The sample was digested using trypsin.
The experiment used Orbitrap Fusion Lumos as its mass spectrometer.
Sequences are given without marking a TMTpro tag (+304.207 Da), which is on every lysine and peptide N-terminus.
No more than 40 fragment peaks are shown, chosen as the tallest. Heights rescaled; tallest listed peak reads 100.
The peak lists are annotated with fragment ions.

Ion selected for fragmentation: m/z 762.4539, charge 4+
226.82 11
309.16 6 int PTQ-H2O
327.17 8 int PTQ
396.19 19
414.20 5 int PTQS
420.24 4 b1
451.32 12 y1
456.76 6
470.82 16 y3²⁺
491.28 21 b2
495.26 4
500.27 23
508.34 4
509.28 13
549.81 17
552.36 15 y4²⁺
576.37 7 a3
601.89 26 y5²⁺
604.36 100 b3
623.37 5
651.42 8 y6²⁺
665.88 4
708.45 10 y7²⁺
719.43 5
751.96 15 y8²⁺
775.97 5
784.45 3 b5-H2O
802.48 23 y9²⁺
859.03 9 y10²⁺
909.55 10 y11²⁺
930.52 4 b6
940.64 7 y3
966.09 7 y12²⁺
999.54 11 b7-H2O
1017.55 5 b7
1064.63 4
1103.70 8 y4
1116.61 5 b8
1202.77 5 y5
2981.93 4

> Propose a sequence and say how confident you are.
DAIPTQSVLTITSNVVYGKK
Conf.: 0.99
Alternative assignments: none close

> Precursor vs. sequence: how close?
Error in ppm: -1.0 (calculated m/z 762.4547).